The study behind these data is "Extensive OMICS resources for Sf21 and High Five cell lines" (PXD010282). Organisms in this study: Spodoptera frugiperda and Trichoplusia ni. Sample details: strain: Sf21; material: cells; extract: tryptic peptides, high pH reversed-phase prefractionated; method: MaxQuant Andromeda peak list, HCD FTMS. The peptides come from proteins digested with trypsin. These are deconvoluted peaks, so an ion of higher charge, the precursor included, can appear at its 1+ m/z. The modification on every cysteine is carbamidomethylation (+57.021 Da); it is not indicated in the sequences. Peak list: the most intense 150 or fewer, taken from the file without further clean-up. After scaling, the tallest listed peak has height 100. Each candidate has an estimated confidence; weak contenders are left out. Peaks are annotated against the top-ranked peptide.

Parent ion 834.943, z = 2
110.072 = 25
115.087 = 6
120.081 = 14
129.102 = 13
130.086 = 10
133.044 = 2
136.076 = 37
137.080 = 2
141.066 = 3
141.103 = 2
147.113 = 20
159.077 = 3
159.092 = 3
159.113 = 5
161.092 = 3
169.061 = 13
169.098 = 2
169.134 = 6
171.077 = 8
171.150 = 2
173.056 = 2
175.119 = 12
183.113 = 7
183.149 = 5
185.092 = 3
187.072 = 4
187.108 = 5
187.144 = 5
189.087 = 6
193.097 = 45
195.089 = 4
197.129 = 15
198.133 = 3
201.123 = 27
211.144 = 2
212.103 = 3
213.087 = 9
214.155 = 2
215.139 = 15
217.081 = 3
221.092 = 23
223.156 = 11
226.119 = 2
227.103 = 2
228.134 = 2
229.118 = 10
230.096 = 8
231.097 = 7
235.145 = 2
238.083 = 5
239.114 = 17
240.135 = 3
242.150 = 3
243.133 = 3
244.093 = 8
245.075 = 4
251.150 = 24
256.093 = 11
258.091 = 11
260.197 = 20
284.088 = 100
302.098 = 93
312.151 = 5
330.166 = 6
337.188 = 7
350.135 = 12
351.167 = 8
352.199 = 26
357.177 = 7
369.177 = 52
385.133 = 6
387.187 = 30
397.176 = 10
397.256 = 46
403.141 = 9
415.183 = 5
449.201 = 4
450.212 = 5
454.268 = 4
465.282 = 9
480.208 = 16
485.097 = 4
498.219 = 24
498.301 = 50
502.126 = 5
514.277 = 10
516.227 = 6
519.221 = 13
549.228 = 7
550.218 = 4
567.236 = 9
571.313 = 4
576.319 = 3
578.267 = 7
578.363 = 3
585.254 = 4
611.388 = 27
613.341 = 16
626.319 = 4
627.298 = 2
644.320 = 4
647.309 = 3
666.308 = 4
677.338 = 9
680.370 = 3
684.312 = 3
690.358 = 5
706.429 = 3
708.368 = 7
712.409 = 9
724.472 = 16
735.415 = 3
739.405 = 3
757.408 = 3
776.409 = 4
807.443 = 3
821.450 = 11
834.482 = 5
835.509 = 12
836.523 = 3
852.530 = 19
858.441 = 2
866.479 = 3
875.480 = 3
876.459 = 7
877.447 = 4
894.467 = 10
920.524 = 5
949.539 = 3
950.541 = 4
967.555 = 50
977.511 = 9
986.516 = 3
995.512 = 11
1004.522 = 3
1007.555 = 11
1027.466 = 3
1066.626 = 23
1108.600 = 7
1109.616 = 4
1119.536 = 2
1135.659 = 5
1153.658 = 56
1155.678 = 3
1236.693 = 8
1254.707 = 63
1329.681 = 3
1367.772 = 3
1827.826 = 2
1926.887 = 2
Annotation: 110.072: immonium H; 129.102: y1-H2O; 130.086: y1-NH3; 147.113: y1; 159.077: a2; 159.113: int SV-CO; 161.092: int TS-CO; 169.061: b2-H2O; 169.098: int SV-H2O; 171.077: int TS-H2O; 173.056: int GD; 187.072: b2; 187.108: int SV; 187.144: int IT-CO; 189.087: int TS; 197.129: int IT-H2O; 198.133: int IT-H2O iso1; 201.123: int DI-CO; 214.155: int QL-CO; 215.139: int IT; 223.156: int HI-CO; 229.118: int DI; 239.114: int TH; 242.150: int QL; 244.093: int DQ; 251.150: int HI; 260.197: y2; 284.088: b3-H2O; 302.098: b3; 330.166: int DIT; 352.199: int LTH; 357.177: int DQL; 387.187: a4; 397.176: b4-H2O; 397.256: y3; 415.183: b4; 465.282: int LLTH; 498.219: b5-H2O; 498.301: y4; 516.227: b5; 585.254: b6-H2O; 611.388: y5; 724.472: y6; 852.530: y7; 949.539: y8-H2O; 967.555: y8; 1066.626: y9; 1153.658: y10; 1236.693: y11-H2O; 1254.707: y11
Candidate: EGDITSVDQLLTHIK
ID confidence: high
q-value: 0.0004 | Stretches of unproven order: E1-G2